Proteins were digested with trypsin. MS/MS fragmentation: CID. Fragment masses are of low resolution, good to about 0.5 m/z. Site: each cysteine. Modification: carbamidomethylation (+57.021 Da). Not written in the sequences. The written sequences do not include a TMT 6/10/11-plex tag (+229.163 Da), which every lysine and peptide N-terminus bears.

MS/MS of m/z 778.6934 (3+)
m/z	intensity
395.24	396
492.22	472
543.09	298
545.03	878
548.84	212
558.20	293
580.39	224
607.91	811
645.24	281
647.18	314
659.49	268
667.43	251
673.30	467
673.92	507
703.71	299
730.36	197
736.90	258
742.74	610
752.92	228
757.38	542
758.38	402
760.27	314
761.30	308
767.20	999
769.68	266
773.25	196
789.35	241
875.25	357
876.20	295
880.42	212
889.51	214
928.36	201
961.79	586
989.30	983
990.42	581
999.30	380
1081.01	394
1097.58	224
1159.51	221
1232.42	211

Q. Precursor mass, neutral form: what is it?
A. From (m/z − 1.00728) × 3 we get 2333.058 Da.

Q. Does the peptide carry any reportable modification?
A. No reportable modification.

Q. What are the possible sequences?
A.
1) LDWLGNCSGLNDDSYGYR: 99%

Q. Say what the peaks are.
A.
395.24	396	y3
492.22	472	unknown
543.09	298	unknown
545.03	878	unknown
548.84	212	unknown
558.20	293	y4
580.39	224	y10++
607.91	811	b9-H2O++
645.24	281	y5
647.18	314	unknown
659.49	268	unknown
667.43	251	unknown
673.30	467	b10++
673.92	507	unknown
703.71	299	y12++
730.36	197	b11++
736.90	258	unknown
742.74	610	unknown
752.92	228	unknown
757.38	542	b4
758.38	402	unknown
760.27	314	y6
761.30	308	unknown
767.20	999	unknown
769.68	266	unknown
773.25	196	unknown
789.35	241	y14++
875.25	357	y7
876.20	295	unknown
880.42	212	unknown
889.51	214	unknown
928.36	201	b6
961.79	586	unknown
989.30	983	y8
990.42	581	y8 iso1
999.30	380	b16++
1081.01	394	unknown
1097.58	224	unknown
1159.51	221	y10
1232.42	211	b9

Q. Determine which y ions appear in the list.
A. y3, y4, y5, y6, y7, y8, y10, y12 and y14.